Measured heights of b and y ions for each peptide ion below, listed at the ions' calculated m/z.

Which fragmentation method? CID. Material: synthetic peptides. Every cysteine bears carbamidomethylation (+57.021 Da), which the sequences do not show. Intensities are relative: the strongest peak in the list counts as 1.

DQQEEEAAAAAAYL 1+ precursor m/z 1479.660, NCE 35
830.316  0.01 <b7>, 901.353  0.05 <b8>, 972.391  0.14 <b9>, 1043.428  0.27 <b10>, 1114.465  0.41 <b11>, 1185.502  0.75 <b12>, 1348.565  1.00 <b13>

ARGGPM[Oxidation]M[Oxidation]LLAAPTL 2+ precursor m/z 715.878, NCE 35
233.150  0.03 <y2>, 330.202  0.39 <y3>, 401.239  0.12 <y4>, 472.277  0.05 <y5>, 480.244  0.02 <b9(2+)>, 515.762  0.06 <b10(2+)>, 551.281  0.13 <b11(2+)>, 585.361  0.12 <y6>, 586.277  0.02 <b6>, 599.807  0.08 <b12(2+)>
650.331  0.21 <b13(2+)>, 680.360  0.02 <y13(2+)>, 698.445  0.10 <y7>, 846.396  0.05 <b8>, 959.480  0.19 <b9>, 1030.517  0.31 <b10>, 1101.554  1.00 <b11>, 1203.611  0.01 <y12>

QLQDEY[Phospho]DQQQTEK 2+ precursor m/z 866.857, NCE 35
276.155  0.04 <y2>, 370.208  0.05 <b3>, 377.203  0.22 <y3>, 505.262  0.31 <y4>, 560.221  0.07 <y8(2+)>, 614.278  0.11 <b5>, 624.743  0.44 <y9(2+)>, 633.320  0.34 <y5>, 682.256  0.29 <y10(2+)>, 746.285  0.28 <y11(2+)>
761.379  0.35 <y6>, 802.827  0.48 <y12(2+)>, 857.308  1.00 <b6>, 876.406  0.36 <y7>, 972.335  0.08 <b7>, 1100.393  0.04 <b8>, 1119.435  0.61 <y8>, 1228.452  0.06 <b9>, 1248.478  0.35 <y9>, 1356.510  0.05 <b10>
1363.505  0.51 <y10>, 1457.558  0.03 <b11>, 1586.601  0.05 <b12>

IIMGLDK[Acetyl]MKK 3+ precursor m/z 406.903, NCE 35
227.175  0.10 <b2>, 288.681  0.01 <y4(2+)>, 431.247  0.06 <y7(2+)>, 496.767  1.00 <y8(2+)>, 528.321  0.01 <b5>, 553.309  0.13 <y9(2+)>

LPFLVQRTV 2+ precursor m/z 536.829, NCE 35
211.144  0.08 <b2>, 219.134  0.02 <y2>, 301.685  0.01 <y5(2+)>, 358.213  0.24 <b3>, 375.235  0.12 <y3>, 427.766  0.09 <b7(2+)>, 431.761  0.11 <y7(2+)>, 471.297  0.16 <b4>, 478.290  0.28 <b8(2+)>, 480.287  1.00 <y8(2+)>
503.294  0.36 <y4>, 570.365  0.11 <b5>, 602.362  0.57 <y5>, 698.424  0.05 <b6>, 715.446  0.32 <y6>, 854.525  0.04 <b7>, 862.515  0.31 <y7>, 955.572  0.02 <b8>, 959.567  0.04 <y8>

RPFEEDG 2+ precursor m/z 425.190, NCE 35
191.066  0.22 <y2>, 254.161  0.58 <b2>, 320.109  0.10 <y3>, 330.161  0.05 <b5(2+)>, 387.674  1.00 <b6(2+)>, 401.230  0.13 <b3>, 449.151  0.04 <y4>, 530.272  0.26 <b4>, 596.220  0.21 <y5>, 659.315  0.43 <b5>
774.342  0.12 <b6>

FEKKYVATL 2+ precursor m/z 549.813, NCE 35
233.150  0.44 <y2>, 277.118  0.47 <b2>, 304.187  0.09 <y3>, 347.710  0.02 <y6(2+)>, 398.224  0.05 <b6(2+)>, 403.255  0.20 <y4>, 405.213  0.05 <b3>, 411.758  0.53 <y7(2+)>, 433.742  0.15 <b7(2+)>, 476.279  0.36 <y8(2+)>
484.266  1.00 <b8(2+)>, 533.308  0.17 <b4>, 566.318  0.03 <y5>, 694.413  0.30 <y6>, 696.372  0.14 <b5>, 795.440  0.45 <b6>, 822.508  0.87 <y7>, 866.477  0.76 <b7>, 951.551  0.05 <y8>, 967.525  0.11 <b8>

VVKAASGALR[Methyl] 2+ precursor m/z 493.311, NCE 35
189.135  0.07 <y1>, 199.144  0.03 <b2>, 278.676  0.01 <b6(2+)>, 302.219  0.01 <y2>, 327.239  0.11 <b3>, 373.256  0.04 <y3>, 394.243  1.00 <y8(2+)>, 398.276  0.20 <b4>, 399.248  0.03 <b9(2+)>, 430.277  0.13 <y4>
443.777  0.15 <y9(2+)>, 469.313  0.09 <b5>, 517.309  0.23 <y5>, 556.345  0.04 <b6>, 588.346  0.42 <y6>, 613.367  0.02 <b7>, 659.383  0.64 <y7>, 684.404  0.02 <b8>, 787.478  0.18 <y8>, 797.488  0.09 <b9>